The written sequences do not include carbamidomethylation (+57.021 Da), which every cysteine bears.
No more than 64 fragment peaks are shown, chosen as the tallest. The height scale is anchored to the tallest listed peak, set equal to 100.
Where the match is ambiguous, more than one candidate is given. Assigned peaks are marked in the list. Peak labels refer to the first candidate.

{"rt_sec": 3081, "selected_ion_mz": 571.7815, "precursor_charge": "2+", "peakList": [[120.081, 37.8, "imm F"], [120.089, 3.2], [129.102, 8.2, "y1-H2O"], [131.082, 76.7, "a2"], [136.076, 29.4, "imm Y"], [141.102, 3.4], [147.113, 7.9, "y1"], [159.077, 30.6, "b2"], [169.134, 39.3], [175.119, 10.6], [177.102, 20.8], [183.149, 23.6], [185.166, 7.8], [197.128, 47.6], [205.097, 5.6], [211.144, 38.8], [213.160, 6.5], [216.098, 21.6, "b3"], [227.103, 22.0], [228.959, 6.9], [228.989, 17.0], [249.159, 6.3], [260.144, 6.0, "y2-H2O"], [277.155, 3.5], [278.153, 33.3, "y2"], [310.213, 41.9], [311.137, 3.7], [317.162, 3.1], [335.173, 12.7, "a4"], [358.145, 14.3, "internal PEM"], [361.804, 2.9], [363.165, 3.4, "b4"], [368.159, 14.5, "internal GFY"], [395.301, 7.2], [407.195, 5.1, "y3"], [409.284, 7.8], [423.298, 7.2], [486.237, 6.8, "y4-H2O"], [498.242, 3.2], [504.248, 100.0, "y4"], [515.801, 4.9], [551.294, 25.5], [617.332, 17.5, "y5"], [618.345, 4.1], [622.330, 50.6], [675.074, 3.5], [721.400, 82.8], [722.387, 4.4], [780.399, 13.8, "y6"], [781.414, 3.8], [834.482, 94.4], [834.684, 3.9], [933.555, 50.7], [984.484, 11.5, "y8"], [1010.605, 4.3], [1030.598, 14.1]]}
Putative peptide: SAGFYIPEMK, probability 99%
Elemental formula: C53H79N11O15S; Precursor error: +0.6 ppm; Backbone bonds with an ion: 8 of 9; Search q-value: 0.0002; Residues whose order the peaks leave open: S1-A2

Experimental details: Sample details: organism: Metallosphaera javensis; material: whole cells; treatment: none (host monoculture). The proteins underwent trypsin digestion. Instrument: Orbitrap Exploris 480; fragmentation: HCD.